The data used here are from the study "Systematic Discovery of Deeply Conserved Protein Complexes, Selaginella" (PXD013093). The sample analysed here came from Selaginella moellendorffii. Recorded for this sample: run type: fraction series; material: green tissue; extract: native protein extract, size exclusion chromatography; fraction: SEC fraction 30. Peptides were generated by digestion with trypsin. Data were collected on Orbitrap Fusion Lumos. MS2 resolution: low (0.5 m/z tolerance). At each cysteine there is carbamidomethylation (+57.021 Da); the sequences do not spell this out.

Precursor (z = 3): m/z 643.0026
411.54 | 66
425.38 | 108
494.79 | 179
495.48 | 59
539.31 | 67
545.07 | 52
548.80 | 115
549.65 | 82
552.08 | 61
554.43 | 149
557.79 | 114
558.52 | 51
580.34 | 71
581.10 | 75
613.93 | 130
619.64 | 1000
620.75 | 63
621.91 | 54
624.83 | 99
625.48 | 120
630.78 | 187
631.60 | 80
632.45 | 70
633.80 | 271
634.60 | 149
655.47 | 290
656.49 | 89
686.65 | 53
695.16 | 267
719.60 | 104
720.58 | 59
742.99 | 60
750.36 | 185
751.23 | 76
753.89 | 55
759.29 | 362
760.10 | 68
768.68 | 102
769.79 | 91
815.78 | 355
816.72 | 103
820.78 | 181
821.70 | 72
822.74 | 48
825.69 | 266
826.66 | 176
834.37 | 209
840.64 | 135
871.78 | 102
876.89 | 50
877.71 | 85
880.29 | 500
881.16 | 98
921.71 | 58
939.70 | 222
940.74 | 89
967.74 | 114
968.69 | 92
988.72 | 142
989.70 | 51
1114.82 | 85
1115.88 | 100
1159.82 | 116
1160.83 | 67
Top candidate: APELQETAVYGLTEIHR [99%]
Calculated monoisotopic mass: 1925.9847 Da
Share of listed intensity explained: 55%
Bond coverage: 13 of 16
Order taken from the database: T7-A8, I15-R17
Ion assignments:
mz,ion
411.54,b4
425.38,y3
552.08,b10^2
554.43,y4
619.64,y16^3
630.78,y11^2
655.47,y5
656.49,y5+i
695.16,y12^2
759.29,y13^2
768.68,y6
815.78,y14^2
825.69,y7
826.66,y7+i
840.64,b8
880.29,y15^2
921.71,b9-H2O
939.70,b9
940.74,b9+i
988.72,y8
989.70,y8+i
1159.82,b11
1160.83,b11+i